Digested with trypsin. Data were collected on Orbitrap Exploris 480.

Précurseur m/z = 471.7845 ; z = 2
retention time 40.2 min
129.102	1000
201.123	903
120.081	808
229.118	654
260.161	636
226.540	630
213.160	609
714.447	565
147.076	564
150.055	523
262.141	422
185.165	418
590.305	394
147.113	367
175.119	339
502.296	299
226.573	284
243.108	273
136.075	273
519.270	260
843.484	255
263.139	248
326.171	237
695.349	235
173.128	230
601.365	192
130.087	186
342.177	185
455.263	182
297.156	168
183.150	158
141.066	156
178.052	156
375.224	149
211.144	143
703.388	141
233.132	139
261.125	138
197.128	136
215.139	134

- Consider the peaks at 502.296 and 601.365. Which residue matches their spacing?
  For a gap of 99.069, the match is valine (V), with residue mass 99.068.

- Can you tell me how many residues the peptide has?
  It contains 8 residues.

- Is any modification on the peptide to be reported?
  Nope.

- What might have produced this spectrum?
  VELVNQIK, probability 99%

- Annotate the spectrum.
  129.102 y(1)-H2O | 130.087 y(1)-NH3 | 147.113 y(1) | 201.123 a(2) | 229.118 b(2) | 342.177 internal VNQ | 502.296 y(4) | 601.365 y(5) | 714.447 y(6) | 843.484 y(7)